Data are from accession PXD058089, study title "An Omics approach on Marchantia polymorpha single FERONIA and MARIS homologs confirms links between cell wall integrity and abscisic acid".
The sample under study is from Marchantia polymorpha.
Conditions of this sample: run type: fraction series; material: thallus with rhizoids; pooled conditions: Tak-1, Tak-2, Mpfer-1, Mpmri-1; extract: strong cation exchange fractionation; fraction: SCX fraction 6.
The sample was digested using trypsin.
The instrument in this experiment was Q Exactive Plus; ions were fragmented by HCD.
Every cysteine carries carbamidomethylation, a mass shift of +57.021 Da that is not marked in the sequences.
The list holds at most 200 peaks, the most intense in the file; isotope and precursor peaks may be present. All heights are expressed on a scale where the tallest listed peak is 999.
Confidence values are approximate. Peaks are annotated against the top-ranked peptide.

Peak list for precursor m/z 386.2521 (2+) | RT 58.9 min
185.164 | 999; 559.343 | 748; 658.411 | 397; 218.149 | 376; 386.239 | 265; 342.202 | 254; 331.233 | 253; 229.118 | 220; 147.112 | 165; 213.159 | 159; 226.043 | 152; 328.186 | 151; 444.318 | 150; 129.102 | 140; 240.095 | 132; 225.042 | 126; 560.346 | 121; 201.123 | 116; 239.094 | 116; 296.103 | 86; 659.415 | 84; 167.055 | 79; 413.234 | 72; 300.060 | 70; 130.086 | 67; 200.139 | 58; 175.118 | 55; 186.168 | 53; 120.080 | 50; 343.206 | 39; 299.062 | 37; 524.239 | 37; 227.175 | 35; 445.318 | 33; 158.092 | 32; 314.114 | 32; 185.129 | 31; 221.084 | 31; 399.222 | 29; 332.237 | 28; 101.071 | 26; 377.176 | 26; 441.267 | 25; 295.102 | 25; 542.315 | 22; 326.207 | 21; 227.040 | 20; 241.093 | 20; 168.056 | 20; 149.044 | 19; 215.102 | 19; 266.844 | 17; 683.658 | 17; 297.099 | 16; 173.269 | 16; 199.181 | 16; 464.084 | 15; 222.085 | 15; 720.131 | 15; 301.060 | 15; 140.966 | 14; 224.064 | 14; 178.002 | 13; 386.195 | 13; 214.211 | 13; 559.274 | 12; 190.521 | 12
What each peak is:
129.102 → y1-H2O
130.086 → y1-NH3
147.112 → y1
185.129 → int. LA
185.164 → a2
186.168 → a2 isotope
199.181 → int. IL-CO
200.139 → y2-H2O
201.123 → y2-NH3
213.159 → b2
215.102 → int. VD
218.149 → y2
227.175 → int. IL
229.118 → int. DI
328.186 → b3
331.233 → y3
332.237 → y3 isotope
342.202 → int. DIL
343.206 → int. DIL isotope
441.267 → b4
444.318 → y4
445.318 → y4 isotope
542.315 → y5-NH3
559.343 → y5
560.346 → y5 isotope
658.411 → y6
659.415 → y6 isotope
Top candidate: LVDILAK (very high, 99%)
Calculated mass: 770.4902 Da | Precursor mass error: -0.7 ppm | Matched intensity: 73% | Bond coverage: 6 of 6 | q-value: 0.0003 | Protein's organism: Marchantia polymorpha | Order not shown by the fragments: none